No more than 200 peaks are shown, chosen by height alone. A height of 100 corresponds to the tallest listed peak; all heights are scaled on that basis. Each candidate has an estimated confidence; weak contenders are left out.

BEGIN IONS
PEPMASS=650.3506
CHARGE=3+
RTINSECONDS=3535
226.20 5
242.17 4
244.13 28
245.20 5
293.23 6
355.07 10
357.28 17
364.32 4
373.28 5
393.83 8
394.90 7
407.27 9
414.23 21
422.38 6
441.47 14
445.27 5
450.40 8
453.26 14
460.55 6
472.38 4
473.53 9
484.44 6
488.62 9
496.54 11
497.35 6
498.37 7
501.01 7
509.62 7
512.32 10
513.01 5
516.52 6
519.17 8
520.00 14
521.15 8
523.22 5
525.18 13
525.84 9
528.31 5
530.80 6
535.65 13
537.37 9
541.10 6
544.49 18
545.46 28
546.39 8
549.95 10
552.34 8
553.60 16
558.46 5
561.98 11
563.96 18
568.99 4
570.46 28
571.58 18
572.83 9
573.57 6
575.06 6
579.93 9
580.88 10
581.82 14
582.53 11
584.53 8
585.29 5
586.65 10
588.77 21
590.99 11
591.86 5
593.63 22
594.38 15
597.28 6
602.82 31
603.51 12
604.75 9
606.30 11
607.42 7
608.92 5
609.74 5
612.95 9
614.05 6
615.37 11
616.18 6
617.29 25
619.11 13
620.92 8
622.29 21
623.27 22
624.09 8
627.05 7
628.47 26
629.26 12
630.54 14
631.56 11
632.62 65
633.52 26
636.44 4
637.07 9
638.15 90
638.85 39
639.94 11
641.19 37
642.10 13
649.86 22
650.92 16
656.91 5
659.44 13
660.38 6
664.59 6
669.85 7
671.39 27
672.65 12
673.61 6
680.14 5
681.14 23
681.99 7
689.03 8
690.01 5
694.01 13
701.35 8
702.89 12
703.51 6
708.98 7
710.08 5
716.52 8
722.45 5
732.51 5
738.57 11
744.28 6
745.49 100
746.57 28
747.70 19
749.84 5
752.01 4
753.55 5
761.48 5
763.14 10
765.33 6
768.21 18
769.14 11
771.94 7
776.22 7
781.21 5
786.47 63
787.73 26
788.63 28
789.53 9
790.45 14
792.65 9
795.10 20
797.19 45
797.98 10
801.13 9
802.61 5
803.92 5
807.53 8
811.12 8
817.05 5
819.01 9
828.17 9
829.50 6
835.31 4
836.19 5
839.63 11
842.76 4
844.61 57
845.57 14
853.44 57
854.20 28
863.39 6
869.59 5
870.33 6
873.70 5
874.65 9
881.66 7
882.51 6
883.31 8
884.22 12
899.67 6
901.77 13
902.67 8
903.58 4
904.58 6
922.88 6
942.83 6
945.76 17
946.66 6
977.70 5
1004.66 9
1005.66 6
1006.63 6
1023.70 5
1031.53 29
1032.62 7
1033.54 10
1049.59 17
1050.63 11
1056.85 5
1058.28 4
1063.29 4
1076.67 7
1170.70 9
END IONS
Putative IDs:
- LKDQYGAEVTVVTMGLPK, firm, 99%
Molecular formula: C87H145N21O27S | Mass error: -2.0 ppm | Matched intensity: 20% | Bonds covered: 7 of 17 | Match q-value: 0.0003 | Protein match: Electron transfer flavoprotein small subunit (SAMN02745229_03519, A0A1M6DGJ7) | Organism: Butyrivibrio fibrisolvens | Stretches of unproven order: L1-K2, D3-V9, V12-T13, G15-L16, P17-K18
Ion assignments:
y(2)+: 244.13
y(4)+: 414.23
y(5)+: 545.46
y(7)+: 745.49
y(8)+: 844.61
y(9)+: 945.76
y(9)++: 473.53
b(2)+: 242.17
b(9)+: 1004.66
b(10)++: 553.60
b(11)++: 602.82
b(13)++: 702.89
b(16)++: 853.44
y(3)+ or b(3)+: 357.28
y(15)++ or b(15)++: 797.19
y(5)+ M+1: 546.39
y(7)+ M+1: 746.57
y(8)+ M+1: 845.57
y(9)+ M+1: 946.66
b(9)+ M+1: 1005.66

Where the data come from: The enzyme used for digestion was trypsin. Method used for fragmentation: CID. Fragment masses are of low resolution, good to about 0.5 m/z.